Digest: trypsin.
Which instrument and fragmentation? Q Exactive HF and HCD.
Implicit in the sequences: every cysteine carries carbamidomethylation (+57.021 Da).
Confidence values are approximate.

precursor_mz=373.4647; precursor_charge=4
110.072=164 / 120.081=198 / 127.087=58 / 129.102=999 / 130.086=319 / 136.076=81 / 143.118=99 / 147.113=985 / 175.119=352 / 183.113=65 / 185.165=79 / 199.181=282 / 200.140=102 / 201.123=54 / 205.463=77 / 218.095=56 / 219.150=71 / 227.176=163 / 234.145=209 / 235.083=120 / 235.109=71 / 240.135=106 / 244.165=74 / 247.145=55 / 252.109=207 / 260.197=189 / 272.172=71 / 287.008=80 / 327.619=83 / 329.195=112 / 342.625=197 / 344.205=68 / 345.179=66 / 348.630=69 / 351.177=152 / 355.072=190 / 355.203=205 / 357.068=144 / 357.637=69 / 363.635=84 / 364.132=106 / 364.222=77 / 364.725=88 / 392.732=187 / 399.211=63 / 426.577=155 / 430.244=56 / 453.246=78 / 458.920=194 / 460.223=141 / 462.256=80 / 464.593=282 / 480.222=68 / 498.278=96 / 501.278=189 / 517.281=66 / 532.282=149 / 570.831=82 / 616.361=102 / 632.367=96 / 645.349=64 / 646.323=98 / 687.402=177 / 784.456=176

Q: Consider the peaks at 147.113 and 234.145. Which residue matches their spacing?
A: A difference of 87.032 is observed; it matches serine (S), residue mass 87.032.

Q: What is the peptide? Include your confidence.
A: VNHVEKPPKVESK
Reliability: high
Lower-ranked matches: nothing close

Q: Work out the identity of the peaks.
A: {"y(1)": 147.113, "y(2)": 234.145, "y(4)": 462.256, "y(6)": 687.402, "y(6)++": 344.205, "y(7)": 784.456, "y(7)++": 392.732, "y(10)++": 570.831, "y(11)+++": 426.577, "y(12)+++": 464.593, "b(3)": 351.177, "y(1)-H2O": 129.102, "y(1)-NH3": 130.086, "y(3)-H2O": 345.179, "internal NHVE": 480.222, "immonium H": 110.072}